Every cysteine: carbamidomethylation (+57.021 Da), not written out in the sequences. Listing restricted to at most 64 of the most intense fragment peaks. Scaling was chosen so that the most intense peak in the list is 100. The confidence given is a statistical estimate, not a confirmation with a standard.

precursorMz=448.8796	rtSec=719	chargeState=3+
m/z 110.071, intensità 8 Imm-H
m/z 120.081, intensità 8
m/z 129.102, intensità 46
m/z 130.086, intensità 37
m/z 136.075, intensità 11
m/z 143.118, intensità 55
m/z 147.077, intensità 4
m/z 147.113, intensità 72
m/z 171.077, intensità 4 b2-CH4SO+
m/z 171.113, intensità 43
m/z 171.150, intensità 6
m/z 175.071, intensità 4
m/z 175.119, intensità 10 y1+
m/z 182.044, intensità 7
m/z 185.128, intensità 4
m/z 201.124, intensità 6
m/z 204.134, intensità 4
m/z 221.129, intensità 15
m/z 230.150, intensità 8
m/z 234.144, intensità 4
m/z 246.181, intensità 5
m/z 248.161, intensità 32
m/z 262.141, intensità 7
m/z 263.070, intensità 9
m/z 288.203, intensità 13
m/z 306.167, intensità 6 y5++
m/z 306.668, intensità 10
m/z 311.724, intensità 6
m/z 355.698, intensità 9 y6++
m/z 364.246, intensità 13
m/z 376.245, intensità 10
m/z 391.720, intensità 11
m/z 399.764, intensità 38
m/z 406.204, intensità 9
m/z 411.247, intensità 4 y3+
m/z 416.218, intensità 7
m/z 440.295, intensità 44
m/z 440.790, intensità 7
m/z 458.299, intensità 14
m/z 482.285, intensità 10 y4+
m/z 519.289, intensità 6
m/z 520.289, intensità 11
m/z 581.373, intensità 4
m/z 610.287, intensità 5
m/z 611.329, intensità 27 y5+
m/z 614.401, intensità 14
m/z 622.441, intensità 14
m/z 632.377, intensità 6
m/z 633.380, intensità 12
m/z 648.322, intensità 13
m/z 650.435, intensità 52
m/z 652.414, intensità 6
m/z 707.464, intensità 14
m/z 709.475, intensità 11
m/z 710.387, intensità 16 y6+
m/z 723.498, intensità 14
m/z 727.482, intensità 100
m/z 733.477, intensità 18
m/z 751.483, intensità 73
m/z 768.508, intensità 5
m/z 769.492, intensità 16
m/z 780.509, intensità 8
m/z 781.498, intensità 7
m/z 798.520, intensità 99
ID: M(+15.99)SADDVVEAHVR (0.90)
Modifications: oxidation on M1 | Theoretical neutral mass: 1343.6140 Da | Intensity explained: 8% | Backbone bonds with an ion: 5 of 11 | Source protein: Kynurenine formamidase (AFMID, A0A6A4T3C3) | Protein positions: 1-12 | Taxon: Scophthalmus maximus | Measured neutral mass: 1343.617 Da

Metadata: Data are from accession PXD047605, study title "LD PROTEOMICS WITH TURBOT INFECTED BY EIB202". Biological source: Scophthalmus maximus. Sample conditions: material: liver lipid droplets; time: 48 hours post-injection; treatment: PBS injection (control). The peptides result from digestion with trypsin. The mass spectrometer used was Q Exactive HF, with HCD as the fragmentation method.